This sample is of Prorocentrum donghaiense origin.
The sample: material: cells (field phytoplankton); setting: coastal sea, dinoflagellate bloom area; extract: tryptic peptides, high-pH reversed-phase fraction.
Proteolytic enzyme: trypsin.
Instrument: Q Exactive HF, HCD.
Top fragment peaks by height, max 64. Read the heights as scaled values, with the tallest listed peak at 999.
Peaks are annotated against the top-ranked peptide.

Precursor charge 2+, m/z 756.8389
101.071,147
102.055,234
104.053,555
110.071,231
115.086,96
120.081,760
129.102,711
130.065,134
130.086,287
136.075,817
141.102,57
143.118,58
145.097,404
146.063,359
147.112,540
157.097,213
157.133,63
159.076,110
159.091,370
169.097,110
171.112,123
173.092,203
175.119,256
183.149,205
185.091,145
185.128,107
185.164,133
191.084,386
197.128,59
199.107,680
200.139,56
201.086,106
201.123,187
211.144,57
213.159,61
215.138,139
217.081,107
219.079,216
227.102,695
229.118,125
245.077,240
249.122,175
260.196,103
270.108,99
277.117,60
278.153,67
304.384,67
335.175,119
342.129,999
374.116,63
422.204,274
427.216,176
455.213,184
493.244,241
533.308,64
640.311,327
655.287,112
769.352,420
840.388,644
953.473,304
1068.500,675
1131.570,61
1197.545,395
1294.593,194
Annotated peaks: 147.112 [y1], 278.153 [y2], 335.175 [y3], 422.204 [y4], 493.244 [y5], 640.311 [y6], 769.352 [y7], 840.388 [y8], 953.473 [y9], 1068.500 [y10], 1197.545 [y11], 1294.593 [y12], 219.079 [b2], 129.102 [y1-H2O], 130.086 [y1-NH3], 191.084 [a2], 342.129 [internal-PED], 455.213 [internal-PEDL], 655.287 [internal-PEDLAE], 102.055 [imm. E], 104.053 [imm. M], 120.081 [imm. F]
Possible identities: {"MSPEDLAEFASGMK": "very high, 99%"}
Theoretical neutral mass: 1511.6636 Da; Bonds covered: 12 of 13; Precursor neutral mass: 1511.663 Da; Order not fixed by the main ion series: M1-S2